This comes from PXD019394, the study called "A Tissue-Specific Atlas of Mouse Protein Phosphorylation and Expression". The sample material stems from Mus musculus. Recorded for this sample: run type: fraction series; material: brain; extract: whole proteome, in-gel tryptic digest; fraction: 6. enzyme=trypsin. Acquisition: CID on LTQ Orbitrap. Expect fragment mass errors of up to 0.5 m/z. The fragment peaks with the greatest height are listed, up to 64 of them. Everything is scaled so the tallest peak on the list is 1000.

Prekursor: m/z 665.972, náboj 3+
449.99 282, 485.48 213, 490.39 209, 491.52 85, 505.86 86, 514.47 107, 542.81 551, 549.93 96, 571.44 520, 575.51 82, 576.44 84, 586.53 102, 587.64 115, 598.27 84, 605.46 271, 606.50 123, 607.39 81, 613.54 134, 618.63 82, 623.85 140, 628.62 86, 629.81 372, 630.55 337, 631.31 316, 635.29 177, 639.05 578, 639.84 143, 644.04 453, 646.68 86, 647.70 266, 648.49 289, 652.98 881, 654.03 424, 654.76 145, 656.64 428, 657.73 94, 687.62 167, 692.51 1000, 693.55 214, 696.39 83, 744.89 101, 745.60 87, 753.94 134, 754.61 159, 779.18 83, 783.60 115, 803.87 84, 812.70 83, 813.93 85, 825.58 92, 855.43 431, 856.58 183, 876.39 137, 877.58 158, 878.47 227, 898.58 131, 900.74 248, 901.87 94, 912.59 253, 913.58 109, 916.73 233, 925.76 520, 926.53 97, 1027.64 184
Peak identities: 692.51: y6, 652.98: b12²⁺, 542.81: b10²⁺, 571.44: b11²⁺, 925.76: b17²⁺, 644.04: b12-H2O²⁺, 855.43: y7, 449.99: b8²⁺, 605.46: y5, 912.59: y8, 693.55: y6 isotope, 485.48: b9²⁺, 490.39: y4, 1027.64: y9, 856.58: y7 isotope, 753.94: b14²⁺, 898.58: b8, 606.50: y5 isotope, 913.58: y8 isotope, 514.47: y9²⁺, 549.93: y10²⁺, 491.52: y4 isotope, 696.39: b13²⁺
ID: C[Carbamidomethyl]VHLAAMDAN[Deamidated]GYSDPFVK
Match confidence: very high, 98%
Modifications: carbamidomethylation on C1 and deamidation on N10; Elemental formula: C87H130N22O28S2; Backbone bonds with an ion: 8 of 17; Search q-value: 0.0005; From protein: Rabphilin-3A (Rph3a, P47708); Residues: 561-578; Taxon: Mus musculus; Stretches of unproven order: C1-D8, P15-V17